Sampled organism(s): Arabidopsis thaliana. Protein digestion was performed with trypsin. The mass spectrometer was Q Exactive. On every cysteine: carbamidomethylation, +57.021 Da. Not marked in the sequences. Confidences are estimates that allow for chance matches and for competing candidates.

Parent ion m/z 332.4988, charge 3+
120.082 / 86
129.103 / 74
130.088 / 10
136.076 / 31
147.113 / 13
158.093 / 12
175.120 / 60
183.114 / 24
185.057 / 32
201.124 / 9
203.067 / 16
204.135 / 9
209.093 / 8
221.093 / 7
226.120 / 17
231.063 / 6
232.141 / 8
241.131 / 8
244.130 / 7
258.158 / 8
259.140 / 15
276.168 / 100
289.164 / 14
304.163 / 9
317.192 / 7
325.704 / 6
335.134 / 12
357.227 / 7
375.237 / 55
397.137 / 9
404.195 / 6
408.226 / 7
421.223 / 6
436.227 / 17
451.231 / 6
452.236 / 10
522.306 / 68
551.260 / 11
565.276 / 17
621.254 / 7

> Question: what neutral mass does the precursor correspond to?
Subtract 1.00728 from the m/z and multiply the result by 3: 994.475 Da.

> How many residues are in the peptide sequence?
The peptide is 8 residues long.

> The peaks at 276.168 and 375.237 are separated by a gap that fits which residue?
Delta = 99.069; match: valine (V) (residue mass 99.068).

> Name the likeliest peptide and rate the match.
DDDKFVTR (confidence 0.99)

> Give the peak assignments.
175.12 = y1, 276.17 = y2, 375.24 = y3, 522.31 = y4, 325.70 = y5(2+), 231.06 = b2, 621.25 = b5, 158.09 = y1-NH3, 258.16 = y2-H2O, 259.14 = y2-NH3, 357.23 = y3-H2O, 317.19 = y5-NH3(2+), 203.07 = a2, 183.11 = int(VT-H2O), 201.12 = int(VT), 244.13 = int(DK), 120.08 = imm. F

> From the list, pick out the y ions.
y1, y2, y3, y4 and y5.

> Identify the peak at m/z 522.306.
m/z 522.306 represents y4, namely the last 4 residues (FVTR), charge 1+.

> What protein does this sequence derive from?
Acetyl-coenzyme A synthetase, chloroplastic/glyoxysomal (ACS, B9DGD6), residues 463 to 470 (other genes whose proteins hold it: 3).

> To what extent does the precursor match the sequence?
The computed m/z is 332.4979; the error is therefore +2.6 ppm.